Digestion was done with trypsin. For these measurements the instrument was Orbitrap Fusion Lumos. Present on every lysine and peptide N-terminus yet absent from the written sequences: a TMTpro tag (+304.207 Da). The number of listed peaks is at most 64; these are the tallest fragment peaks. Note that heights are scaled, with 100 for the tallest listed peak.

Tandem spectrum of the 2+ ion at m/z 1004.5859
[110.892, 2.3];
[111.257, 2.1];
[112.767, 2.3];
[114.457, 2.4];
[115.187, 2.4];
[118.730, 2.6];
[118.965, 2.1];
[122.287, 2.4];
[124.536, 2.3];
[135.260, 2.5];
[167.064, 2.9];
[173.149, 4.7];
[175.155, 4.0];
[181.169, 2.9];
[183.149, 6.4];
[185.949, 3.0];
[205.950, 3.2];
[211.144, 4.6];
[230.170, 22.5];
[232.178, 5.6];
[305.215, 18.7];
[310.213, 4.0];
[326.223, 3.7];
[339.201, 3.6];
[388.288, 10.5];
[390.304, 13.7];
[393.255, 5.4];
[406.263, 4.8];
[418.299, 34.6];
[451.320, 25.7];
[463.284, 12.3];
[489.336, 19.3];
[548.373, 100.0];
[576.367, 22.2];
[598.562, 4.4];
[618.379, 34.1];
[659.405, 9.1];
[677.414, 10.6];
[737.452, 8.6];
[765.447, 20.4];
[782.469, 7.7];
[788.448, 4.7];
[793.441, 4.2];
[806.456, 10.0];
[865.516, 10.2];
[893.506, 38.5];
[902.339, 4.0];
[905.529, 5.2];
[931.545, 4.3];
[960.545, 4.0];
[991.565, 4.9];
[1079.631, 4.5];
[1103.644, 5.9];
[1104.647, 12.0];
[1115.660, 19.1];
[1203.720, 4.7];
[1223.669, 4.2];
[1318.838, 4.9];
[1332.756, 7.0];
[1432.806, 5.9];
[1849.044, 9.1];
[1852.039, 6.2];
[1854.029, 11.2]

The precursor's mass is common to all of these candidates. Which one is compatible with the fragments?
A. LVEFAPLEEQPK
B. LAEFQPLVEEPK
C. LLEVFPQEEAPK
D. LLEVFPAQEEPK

Which one? B, LAEFQPLVEEPK.

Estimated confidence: confident, 99%
Peak assignments: 451.32 is y1; 548.37 is y2; 677.41 is y3; 806.46 is y4; 905.53 is y5; 1115.66 is y7; 418.30 is b1; 489.34 is b2; 618.38 is b3; 765.45 is b4; 893.51 is b5; 1103.64 is b7; 659.41 is y3-H2O; 788.45 is y4-H2O; 390.30 is a1; 737.45 is a4; 865.52 is a5; 183.15 is PL-CO internal; 211.14 is PL internal; 310.21 is PLV internal; 339.20 is QPL internal; 305.22 is cleaved tag